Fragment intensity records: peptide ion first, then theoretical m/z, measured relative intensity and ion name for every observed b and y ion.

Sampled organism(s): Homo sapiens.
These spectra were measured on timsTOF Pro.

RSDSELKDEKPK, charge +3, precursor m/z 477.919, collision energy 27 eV
(575.242 : 1.000) (b5)
(429.258 : 0.375) (y7++)
(408.714 : 0.258) (b7++)
(643.323 : 0.255) (b11++)
(446.199 : 0.220) (b4)
(501.303 : 0.209) (y4)
(466.228 : 0.207) (b8++)
(616.330 : 0.201) (y5)
(816.421 : 0.201) (b7)
(744.425 : 0.182) (y6)
(372.261 : 0.166) (y3)
(530.749 : 0.155) (b9++)
(638.325 : 0.149) (y11++)
(594.809 : 0.147) (y10++)
(359.167 : 0.144) (b3)
(372.716 : 0.144) (y6++)
(688.326 : 0.139) (b6)
(244.166 : 0.136) (y2)
(594.796 : 0.133) (b10++)
(537.295 : 0.111) (y9++)
(986.552 : 0.062) (y8)
(931.448 : 0.027) (b8)

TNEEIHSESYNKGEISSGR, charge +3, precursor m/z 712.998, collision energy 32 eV
(406.204 : 1.000) (y4)
(519.289 : 0.929) (y5)
(707.334 : 0.867) (y13++)
(648.331 : 0.796) (y6)
(961.448 : 0.770) (y17++)
(705.353 : 0.726) (y7)
(775.863 : 0.655) (y14++)
(599.297 : 0.628) (y11++)
(319.172 : 0.531) (y3)
(474.183 : 0.504) (b4)
(216.098 : 0.478) (b2)
(832.405 : 0.451) (y15++)
(595.752 : 0.442) (b10++)
(745.331 : 0.442) (b13++)
(1018.469 : 0.434) (y18++)
(833.448 : 0.416) (y8)
(896.927 : 0.407) (y16++)
(809.853 : 0.381) (b14++)
(1027.433 : 0.363) (b9)
(1190.496 : 0.363) (b10)
(663.818 : 0.319) (y12++)
(724.326 : 0.248) (b6)
(1304.539 : 0.221) (b11)
(1197.586 : 0.177) (y11)
(587.267 : 0.097) (b5)

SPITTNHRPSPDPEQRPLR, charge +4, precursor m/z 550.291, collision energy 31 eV
(448.259 : 1.000) (y7++)
(646.341 : 0.200) (y11++)
(335.211 : 0.179) (y5++)
(271.182 : 0.115) (y4++)
(546.283 : 0.112) (b10++)
(900.467 : 0.104) (y15++)
(505.773 : 0.101) (y8++)
(597.815 : 0.094) (y10++)
(950.990 : 0.088) (y16++)
(298.176 : 0.078) (b3)
(554.299 : 0.075) (y9++)
(907.451 : 0.075) (b16++)
(541.357 : 0.074) (y4)
(385.256 : 0.071) (y3)
(669.415 : 0.065) (y5)
(652.323 : 0.064) (b12++)
(895.511 : 0.061) (y7)

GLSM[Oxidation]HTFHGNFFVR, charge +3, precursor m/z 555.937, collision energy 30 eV
(631.315 : 1.000) (y10++)
(438.727 : 0.821) (y7++)
(704.833 : 0.676) (y11++)
(739.389 : 0.630) (y6)
(542.239 : 0.422) (b5)
(876.448 : 0.393) (y7)
(549.743 : 0.387) (b10++)
(623.277 : 0.387) (b11++)
(682.367 : 0.335) (y5)
(568.324 : 0.330) (y4)
(421.256 : 0.289) (y3)
(512.262 : 0.266) (y8++)
(1023.516 : 0.266) (y8)
(1124.564 : 0.220) (y9)
(748.349 : 0.139) (y12++)
(562.785 : 0.075) (y9++)
(790.355 : 0.075) (b7)

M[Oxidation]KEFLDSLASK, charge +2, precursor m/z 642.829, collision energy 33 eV
(234.145 : 1.000) (y2)
(880.477 : 0.967) (y8)
(305.182 : 0.835) (y3)
(405.180 : 0.769) (b3)
(780.360 : 0.714) (b6)
(276.138 : 0.648) (b2)
(665.333 : 0.583) (b5)
(552.249 : 0.549) (b4)
(733.409 : 0.505) (y7)
(1137.615 : 0.461) (y10)
(1009.520 : 0.374) (y9)
(980.476 : 0.341) (b8)
(620.325 : 0.275) (y6)
(505.298 : 0.253) (y5)

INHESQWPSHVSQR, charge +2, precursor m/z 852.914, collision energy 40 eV
(303.178 : 1.000) (y2)
(996.501 : 0.963) (y8)
(365.193 : 0.915) (b3)
(709.326 : 0.792) (b6)
(390.210 : 0.780) (y3)
(1211.592 : 0.744) (y10)
(713.369 : 0.671) (y6)
(494.236 : 0.659) (b4)
(626.337 : 0.646) (y5)
(810.422 : 0.622) (y7)
(581.268 : 0.598) (b5)
(895.406 : 0.573) (b7)
(1124.560 : 0.329) (y9)
(489.278 : 0.256) (y4)
(1340.634 : 0.256) (y11)
(1216.549 : 0.134) (b10)

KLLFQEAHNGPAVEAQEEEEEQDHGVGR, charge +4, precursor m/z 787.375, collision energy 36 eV
(653.849 : 1.000) (b12++)
(569.804 : 0.881) (b10++)
(388.230 : 0.702) (y4)
(707.297 : 0.662) (y12++)
(771.327 : 0.609) (y13++)
(1138.600 : 0.576) (b10)
(642.776 : 0.550) (y11++)
(1311.601 : 0.537) (b23++)
(1090.478 : 0.530) (y20++)
(867.452 : 0.510) (b16++)
(703.383 : 0.477) (b13++)
(806.845 : 0.450) (y14++)
(242.186 : 0.430) (b2)
(1026.460 : 0.417) (y9)
(484.272 : 0.411) (b8++)
(513.734 : 0.391) (y9++)
(920.901 : 0.391) (y16++)
(541.293 : 0.384) (b9++)
(768.375 : 0.377) (y7)
(803.423 : 0.377) (b15++)
(871.367 : 0.377) (y15++)
(618.330 : 0.371) (b11++)
(630.397 : 0.364) (b5)
(1004.946 : 0.344) (y18++)
(525.289 : 0.318) (y5)
(1033.457 : 0.318) (y19++)
(1190.059 : 0.311) (b21++)
(578.255 : 0.285) (y10++)
(640.316 : 0.285) (y6)
(767.904 : 0.285) (b14++)
(1159.007 : 0.278) (y21++)
(1155.503 : 0.271) (y10)
(1061.016 : 0.265) (b19++)
(355.270 : 0.238) (b3)
(232.140 : 0.232) (y2)
(897.417 : 0.219) (y8)
(759.440 : 0.166) (b6)
(830.477 : 0.146) (b7)
(1259.047 : 0.146) (y23++)